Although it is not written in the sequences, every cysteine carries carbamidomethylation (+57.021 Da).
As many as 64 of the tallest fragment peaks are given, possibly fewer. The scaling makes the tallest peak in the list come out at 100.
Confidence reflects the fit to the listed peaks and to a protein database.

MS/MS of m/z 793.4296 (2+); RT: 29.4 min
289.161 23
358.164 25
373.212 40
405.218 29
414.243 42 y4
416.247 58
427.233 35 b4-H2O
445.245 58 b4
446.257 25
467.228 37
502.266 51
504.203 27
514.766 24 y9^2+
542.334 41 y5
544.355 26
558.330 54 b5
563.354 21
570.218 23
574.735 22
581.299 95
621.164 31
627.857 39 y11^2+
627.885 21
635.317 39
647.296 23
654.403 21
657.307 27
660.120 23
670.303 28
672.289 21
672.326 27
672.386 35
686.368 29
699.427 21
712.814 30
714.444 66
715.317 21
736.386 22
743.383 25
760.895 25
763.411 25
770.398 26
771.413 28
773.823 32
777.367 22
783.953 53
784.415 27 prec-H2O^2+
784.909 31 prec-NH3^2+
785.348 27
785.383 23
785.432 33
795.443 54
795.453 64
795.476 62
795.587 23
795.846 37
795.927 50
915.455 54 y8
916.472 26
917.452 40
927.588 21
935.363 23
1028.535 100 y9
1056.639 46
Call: MVTLIIEDEKPAAR
Conf.: strong, 90%
Modified residues: none
Chemical formula: C69H120N18O22S
Calculated mass: 1584.8545 Da
Observed mass: 1584.845 Da
Order not fixed by the main ion series: M1-T3, E7-E9, P11-R14

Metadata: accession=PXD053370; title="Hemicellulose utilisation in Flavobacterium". The sample was sourced from Flavobacterium sp. F52. Recorded for this sample: strain: DSM2064 (UW101); material: whole cells; medium: minimal A medium with glucose. Protease for the digest: trypsin. The mass spectrometer used for acquisition was Orbitrap Fusion.